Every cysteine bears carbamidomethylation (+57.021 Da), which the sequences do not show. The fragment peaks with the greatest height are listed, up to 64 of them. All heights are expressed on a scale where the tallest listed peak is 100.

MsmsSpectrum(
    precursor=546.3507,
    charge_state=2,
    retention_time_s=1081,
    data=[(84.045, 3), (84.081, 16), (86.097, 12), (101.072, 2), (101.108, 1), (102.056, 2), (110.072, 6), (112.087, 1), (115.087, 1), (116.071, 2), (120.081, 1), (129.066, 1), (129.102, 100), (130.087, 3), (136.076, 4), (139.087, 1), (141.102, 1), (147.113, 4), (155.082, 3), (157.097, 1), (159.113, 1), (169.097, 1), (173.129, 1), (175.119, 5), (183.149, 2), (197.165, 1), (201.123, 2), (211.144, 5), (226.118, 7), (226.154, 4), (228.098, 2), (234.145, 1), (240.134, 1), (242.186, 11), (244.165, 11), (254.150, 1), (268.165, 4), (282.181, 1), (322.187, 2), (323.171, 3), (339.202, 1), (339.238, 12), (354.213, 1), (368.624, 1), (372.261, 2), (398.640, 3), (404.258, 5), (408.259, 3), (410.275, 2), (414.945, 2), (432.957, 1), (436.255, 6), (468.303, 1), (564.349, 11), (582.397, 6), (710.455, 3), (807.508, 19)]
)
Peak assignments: 147.113 (y1 +K); 244.165 (y2 +P); 372.261 (y3 +K); 582.397 (y5 +PL); 710.455 (y7 +GA); 807.508 (y8 +P); 404.258 (y8++); 468.303 (y9++ +K); 157.097 (b1 +[+43.0058]-L); 130.087 (y1-NH3); 226.154 (y2-H2O); 268.165 (b2-NH3); 129.102 (a1); 101.072 (int(GA-CO)); 129.066 (int(GA)); 141.102 (int(AP-CO)); 155.082 (int(PG)); 169.097 (int(AP)); 183.149 (int(PL-CO)); 211.144 (int(PL)); 226.118 (int(PGA)); 242.186 (int(LK)); 282.181 (int(APL)); 323.171 (int(PGAP)); 339.202 (int(GAPL)); 339.238 (int(PLK)); 354.213 (int(KPGA)); 410.275 (int(APLK)); 436.255 (int(PGAPL)); 564.349 (int(PGAPLK)); 84.081 (K-NH3 immonium); 86.097 (L/I immonium); 101.108 (K immonium)
Call: [+43.0058]-LKPGAPLKPK
Confidence: 99%
Mods: carbamylation on the N-terminus
Chemical formula: C51H90N14O12
Mass error: +0.5 ppm
Share of listed intensity explained: 84%
Backbone bonds with an ion: 7 of 9
Protein match: Filamin-B (FLNB, O75369)
Organism: Homo sapiens
Measured neutral mass: 1090.687 Da
Order not fixed by the main ion series: G4-A5, P6-L7

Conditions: Sample organism: Homo sapiens. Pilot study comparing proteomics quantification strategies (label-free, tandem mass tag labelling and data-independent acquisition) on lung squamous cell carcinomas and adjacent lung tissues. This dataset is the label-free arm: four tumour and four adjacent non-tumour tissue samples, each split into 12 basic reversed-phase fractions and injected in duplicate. Experimental condition: material: lung tissue; clinical group: lung squamous cell carcinoma tumor; method: label-free LC-MS/MS, Q Exactive, basic reversed-phase fractionation; fraction: bRPLC fraction 02. Protein cleavage by trypsin. Which fragmentation method? HCD.